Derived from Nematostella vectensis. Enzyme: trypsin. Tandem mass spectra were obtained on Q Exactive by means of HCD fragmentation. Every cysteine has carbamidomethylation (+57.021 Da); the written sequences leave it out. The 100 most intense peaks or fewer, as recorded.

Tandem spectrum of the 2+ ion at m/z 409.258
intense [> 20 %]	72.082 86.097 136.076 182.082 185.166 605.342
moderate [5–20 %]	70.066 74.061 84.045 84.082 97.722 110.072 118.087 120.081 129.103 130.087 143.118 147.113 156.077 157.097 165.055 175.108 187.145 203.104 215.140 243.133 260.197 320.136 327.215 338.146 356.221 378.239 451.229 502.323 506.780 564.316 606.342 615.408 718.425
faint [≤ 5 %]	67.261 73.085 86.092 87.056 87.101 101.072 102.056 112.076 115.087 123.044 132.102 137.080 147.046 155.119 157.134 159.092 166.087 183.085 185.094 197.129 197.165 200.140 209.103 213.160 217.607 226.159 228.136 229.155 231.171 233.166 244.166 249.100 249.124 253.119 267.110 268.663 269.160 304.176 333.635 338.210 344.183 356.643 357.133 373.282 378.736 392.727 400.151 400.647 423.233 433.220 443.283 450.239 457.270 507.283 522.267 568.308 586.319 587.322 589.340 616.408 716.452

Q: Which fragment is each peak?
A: a(1) at 74.061, immonium E-H2O at 84.045, immonium K-NH3 at 84.082, immonium L/I at 86.097, immonium L/I isotope at 87.101, immonium E at 102.056, y(1)-H2O at 129.103, y(1)-NH3 at 130.087, y(1) at 147.113, a(2) at 175.108, b(2)-H2O at 185.094, b(2) at 203.104, y(2) at 260.197, LEI-H2O internal at 338.210, TLE internal at 344.183, LEI internal at 356.221, y(3) at 373.282, TLEI internal at 457.270, y(4) at 502.323, y(5) at 615.408, y(5) isotope at 616.408, y(6) at 716.452

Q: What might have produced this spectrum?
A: TTLEILK
Reliability: 99%